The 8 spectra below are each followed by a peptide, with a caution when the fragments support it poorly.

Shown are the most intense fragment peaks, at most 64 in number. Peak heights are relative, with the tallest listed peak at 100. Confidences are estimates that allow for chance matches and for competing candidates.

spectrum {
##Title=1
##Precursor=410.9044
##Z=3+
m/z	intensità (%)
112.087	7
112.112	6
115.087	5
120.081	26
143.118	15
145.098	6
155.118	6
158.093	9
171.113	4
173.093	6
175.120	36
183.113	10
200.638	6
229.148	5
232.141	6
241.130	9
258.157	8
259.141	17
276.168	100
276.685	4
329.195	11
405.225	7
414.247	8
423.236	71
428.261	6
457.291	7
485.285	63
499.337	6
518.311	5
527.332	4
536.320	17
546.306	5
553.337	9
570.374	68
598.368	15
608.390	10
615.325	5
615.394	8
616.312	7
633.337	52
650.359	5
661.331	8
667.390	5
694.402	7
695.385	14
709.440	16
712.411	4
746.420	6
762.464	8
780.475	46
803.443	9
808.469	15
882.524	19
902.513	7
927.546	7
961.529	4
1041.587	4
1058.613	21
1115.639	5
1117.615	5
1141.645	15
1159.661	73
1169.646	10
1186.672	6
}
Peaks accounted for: 175.120 = y1 +R; 276.168 = y2 +T; 423.236 = y3 +F; 536.320 = y4 +I; 633.337 = y5 +N[-17.0265]; 746.420 = y6 +I; 803.443 = y7 +G; 902.513 = y8 +V; 1058.613 = y9 +R; 1159.661 = y10 +T; 173.093 = b2 +AT; 329.195 = b3 +R; 428.261 = b4 +V; 485.285 = b5 +G; 598.368 = b6 +I; 695.385 = b7 +N[-17.0265]; 808.469 = b8 +I; 158.093 = y1-NH3; 258.157 = y2-H2O; 259.141 = y2-NH3; 518.311 = y4-H2O; 615.325 = y5-H2O; 616.312 = y5-NH3; 1041.587 = y9-NH3; 1141.645 = y10-H2O; 145.098 = a2; 457.291 = a5; 570.374 = a6; 667.390 = a7; 780.475 = a8; 405.225 = p-NH3^3+; 143.118 = int GI-CO; 171.113 = int GI; 414.247 = int TRVG; 112.087 = imm. R-NH3; 120.081 = imm. F
Suggested sequence: ATRVGIN[-17.0265]IFTR (likely, 75%)
Precursor neutral mass: 1229.691 Da

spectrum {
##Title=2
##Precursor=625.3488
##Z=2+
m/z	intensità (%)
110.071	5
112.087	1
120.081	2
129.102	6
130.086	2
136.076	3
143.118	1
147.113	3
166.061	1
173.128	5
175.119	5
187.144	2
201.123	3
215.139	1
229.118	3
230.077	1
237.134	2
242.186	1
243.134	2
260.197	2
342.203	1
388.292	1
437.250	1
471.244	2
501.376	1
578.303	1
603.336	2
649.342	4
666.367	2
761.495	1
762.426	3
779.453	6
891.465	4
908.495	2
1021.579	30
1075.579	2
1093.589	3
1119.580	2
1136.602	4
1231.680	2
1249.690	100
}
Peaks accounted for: 175.119 = y1 +R; 666.367 = y5; 779.453 = y6 +I; 908.495 = y7 +E; 1021.579 = y8 +I; 1136.602 = y9 +D; 229.118 = b2 +LD; 342.203 = b3 +I; 471.244 = b4 +E; 1075.579 = b9; 578.303 = y4-NH3; 649.342 = y5-NH3; 762.426 = y6-NH3; 891.465 = y7-NH3; 1119.580 = y9-NH3; 201.123 = a2; 1249.690 = p; 112.087 = imm. R-NH3; 136.076 = imm. Y
Suggested sequence: LDIEIATYRR (near certain, 99%)
Matched intensity: 79% | Precursor neutral mass: 1248.683 Da | Order not fixed by the main ion series: A6-R9

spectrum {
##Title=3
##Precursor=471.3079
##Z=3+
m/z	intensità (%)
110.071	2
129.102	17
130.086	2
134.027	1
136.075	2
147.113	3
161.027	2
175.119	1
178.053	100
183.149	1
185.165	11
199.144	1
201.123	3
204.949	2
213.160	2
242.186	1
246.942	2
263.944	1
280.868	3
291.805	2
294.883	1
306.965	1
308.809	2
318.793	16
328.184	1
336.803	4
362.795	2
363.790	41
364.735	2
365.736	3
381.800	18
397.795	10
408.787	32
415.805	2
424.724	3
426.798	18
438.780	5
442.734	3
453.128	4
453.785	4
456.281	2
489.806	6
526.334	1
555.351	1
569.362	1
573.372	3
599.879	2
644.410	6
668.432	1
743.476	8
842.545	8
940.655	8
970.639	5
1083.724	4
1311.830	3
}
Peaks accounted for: 147.113 = y1 +K; 573.372 = y6; 644.410 = y7 +A; 743.476 = y8 +V; 842.545 = y9 +V; 970.639 = y10 +K; 1083.724 = y11 +I; 599.879 = y12^2+ +D; 1311.830 = y13 +I; 213.160 = b2 +VI; 328.184 = b3 +D; 569.362 = b5 +IK; 668.432 = b6 +V; 129.102 = y1-H2O; 130.086 = y1-NH3; 201.123 = y2-NH3; 185.165 = a2
Suggested sequence: VIDIKVVAGAKVAK at M+1 (near certain, 99%)
Matched intensity: 20% | Protein's organism: Homo sapiens | Precursor neutral mass: 1410.902 Da (M+1 peak) | Order not fixed by the main ion series: G9-A13

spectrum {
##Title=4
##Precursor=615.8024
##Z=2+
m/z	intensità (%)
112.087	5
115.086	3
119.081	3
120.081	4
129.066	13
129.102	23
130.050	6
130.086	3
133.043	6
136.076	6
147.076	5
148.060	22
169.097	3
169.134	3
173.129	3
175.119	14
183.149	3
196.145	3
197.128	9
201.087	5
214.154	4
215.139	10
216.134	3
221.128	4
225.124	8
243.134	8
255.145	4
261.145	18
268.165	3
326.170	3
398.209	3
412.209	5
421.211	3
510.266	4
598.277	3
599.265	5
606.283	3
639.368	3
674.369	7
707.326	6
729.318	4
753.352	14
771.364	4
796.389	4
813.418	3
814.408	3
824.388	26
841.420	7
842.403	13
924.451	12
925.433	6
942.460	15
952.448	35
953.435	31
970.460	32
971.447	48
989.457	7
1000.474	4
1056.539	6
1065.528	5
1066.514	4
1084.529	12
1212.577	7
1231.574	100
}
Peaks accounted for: 148.060 = y1 +E; 261.145 = y2 +L; 989.457 = y8; 841.420 = b7; 421.211 = b7^2+; 970.460 = b8 +E; 130.050 = y1-H2O; 243.134 = y2-H2O; 842.403 = y7-H2O; 971.447 = y8-H2O; 1084.529 = y9-H2O; 225.124 = b2-NH3; 510.266 = b4-NH3; 753.352 = b6-NH3; 824.388 = b7-NH3; 412.209 = b7-H2O^2+; 952.448 = b8-H2O; 953.435 = b8-NH3; 1065.528 = b9-H2O; 1066.514 = b9-NH3; 214.154 = a2; 813.418 = a7; 942.460 = a8; 201.087 = int AE; 112.087 = imm. R-NH3
Suggested sequence: QLERENAELE (very likely, 85%)
Matched intensity: 52% | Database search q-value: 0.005 | Protein's organism: Homo sapiens | Precursor neutral mass: 1229.590 Da | Order not fixed by the main ion series: Q1-L2, E3-A7

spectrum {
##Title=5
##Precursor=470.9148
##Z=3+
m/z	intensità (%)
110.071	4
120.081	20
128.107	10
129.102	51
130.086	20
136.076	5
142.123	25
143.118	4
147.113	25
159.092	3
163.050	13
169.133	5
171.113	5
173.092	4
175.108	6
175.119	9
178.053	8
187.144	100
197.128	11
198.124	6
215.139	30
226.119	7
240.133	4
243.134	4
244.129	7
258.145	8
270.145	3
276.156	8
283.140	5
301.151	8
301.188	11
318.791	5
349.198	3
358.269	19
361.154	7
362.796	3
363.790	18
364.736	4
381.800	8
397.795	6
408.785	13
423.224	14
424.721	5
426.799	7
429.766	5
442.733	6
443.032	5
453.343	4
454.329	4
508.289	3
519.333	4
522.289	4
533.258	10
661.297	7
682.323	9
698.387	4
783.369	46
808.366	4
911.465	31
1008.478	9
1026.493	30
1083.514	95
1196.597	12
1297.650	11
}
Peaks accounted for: 147.113 = y1 +K; 276.156 = y2 +E; 423.224 = y3 +F; 522.289 = y4 +V; 682.323 = y5 +C[+57.0215]; 783.369 = y6 +T; 911.465 = y7 +K; 1026.493 = y8 +N[+0.9840]; 1083.514 = y9 +G; 1196.597 = y10 +I; 1297.650 = y11 +T; 215.139 = b2 +IT; 129.102 = y1-H2O; 130.086 = y1-NH3; 258.145 = y2-H2O; 1008.478 = y8-H2O; 533.258 = y9-H2O^2+; 197.128 = b2-H2O; 187.144 = a2; 143.118 = int IG-CO; 171.113 = int IG; 244.129 = int N[+0.9840]K; 301.151 = int GN[+0.9840]K; 361.154 = int TC[+57.0215]V; 120.081 = imm. F
Suggested sequence: ITIGN[+0.9840]KTC[+57.0215]VFEK (near certain, 99%)
Matched intensity: 68% | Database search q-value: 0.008 | Precursor neutral mass: 1409.723 Da | Order not fixed by the main ion series: none

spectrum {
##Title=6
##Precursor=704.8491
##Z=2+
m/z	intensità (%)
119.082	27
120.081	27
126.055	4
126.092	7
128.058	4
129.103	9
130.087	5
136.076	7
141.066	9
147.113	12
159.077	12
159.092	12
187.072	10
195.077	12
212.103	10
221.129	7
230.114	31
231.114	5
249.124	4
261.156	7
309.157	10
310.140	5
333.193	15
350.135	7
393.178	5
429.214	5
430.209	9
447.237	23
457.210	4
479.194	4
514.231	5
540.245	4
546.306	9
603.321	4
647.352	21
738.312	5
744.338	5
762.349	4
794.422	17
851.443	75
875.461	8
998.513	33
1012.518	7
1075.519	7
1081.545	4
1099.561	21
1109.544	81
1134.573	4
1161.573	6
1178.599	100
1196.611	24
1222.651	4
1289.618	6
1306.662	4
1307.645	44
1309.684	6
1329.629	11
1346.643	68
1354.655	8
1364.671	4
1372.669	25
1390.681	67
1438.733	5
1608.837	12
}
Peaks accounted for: 147.113 = y1 +K; 333.193 = y2 +W; 447.237 = y3 +N; 546.306 = y4 +V; 647.352 = y5 +T; 794.422 = y6 +F; 851.443 = y7 +G; 998.513 = y8 +F; 1099.561 = y9 +T; 1196.611 = y10 +P; 1307.645 = y11 +Q[-17.0265]; 310.140 = b3 +TQ[-17.0265]P; 762.349 = b7; 129.103 = y1-H2O; 130.087 = y1-NH3; 430.209 = y3-NH3; 1081.545 = y9-H2O; 1178.599 = y10-H2O; 195.077 = b2-H2O; 393.178 = b4-H2O; 540.245 = b5-H2O; 744.338 = b7-H2O; 221.129 = int TF-CO; 231.114 = int TF-H2O; 249.124 = int TF; 457.210 = int Q[-17.0265]PTF; 120.081 = imm. F; 159.092 = imm. W
Suggested sequence: TQ[-17.0265]PTFGFTVNWK (likely, 65%)
Precursor neutral mass: 1407.684 Da

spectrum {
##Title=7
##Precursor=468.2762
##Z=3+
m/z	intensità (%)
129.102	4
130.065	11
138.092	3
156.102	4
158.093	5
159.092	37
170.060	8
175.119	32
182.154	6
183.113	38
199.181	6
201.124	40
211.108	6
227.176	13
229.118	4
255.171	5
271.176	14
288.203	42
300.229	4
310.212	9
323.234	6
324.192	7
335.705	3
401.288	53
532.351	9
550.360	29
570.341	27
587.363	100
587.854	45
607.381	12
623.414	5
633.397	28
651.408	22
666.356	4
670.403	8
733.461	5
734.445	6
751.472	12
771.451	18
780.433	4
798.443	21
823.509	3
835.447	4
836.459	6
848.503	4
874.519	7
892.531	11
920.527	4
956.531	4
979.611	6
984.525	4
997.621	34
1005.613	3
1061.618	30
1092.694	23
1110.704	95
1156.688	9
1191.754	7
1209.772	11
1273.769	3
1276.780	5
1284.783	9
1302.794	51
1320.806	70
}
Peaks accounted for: 587.854 = y10^2+; 129.102 = y1-H2O; 1156.688 = y10-H2O; 211.108 = b2-NH3; 271.176 = a3
Suggested sequence: INAKLNYVPLEK at M+1 (toss-up, 40%)
Precursor neutral mass: 1401.807 Da (M+1 peak)

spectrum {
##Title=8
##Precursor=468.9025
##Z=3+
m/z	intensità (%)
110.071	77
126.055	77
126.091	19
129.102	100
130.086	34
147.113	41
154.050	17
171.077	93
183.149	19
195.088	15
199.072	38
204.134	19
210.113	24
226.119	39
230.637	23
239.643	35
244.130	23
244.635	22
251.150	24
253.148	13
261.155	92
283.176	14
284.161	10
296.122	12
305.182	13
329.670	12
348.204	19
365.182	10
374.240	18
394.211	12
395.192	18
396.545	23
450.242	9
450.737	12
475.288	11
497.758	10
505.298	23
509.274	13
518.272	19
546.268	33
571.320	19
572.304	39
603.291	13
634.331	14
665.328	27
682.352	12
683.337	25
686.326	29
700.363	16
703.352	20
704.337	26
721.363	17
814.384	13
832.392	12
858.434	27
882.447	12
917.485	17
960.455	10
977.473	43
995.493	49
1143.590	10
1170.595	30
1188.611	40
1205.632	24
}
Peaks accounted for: 147.113 = y1 +K; 261.155 = y2 +N; 917.485 = y8; 244.130 = b2 +KD; 814.384 = b7; 129.102 = y1-H2O; 130.086 = y1-NH3; 572.304 = y5-H2O; 450.242 = y8-H2O^2+; 450.737 = y8-NH3^2+; 226.119 = b2-H2O; 171.077 = b3-NH3^2+
Suggested sequence: KDNEEVVLSENK at M+1 (long shot, 25%); or KDN[+0.9840]EEVVLSENK (long shot, 5%); or PKGKETFEPEDK (long shot, 5%)
Precursor neutral mass: 1403.686 Da (M+1 peak)

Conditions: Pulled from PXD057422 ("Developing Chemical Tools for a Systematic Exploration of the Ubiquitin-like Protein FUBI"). Sampled organism(s): Homo sapiens. Protease used: trypsin. These spectra were measured on Orbitrap Exploris 480. Peaks come from MaxQuant's processed lists, in which most multiply charged fragments are given as 1+.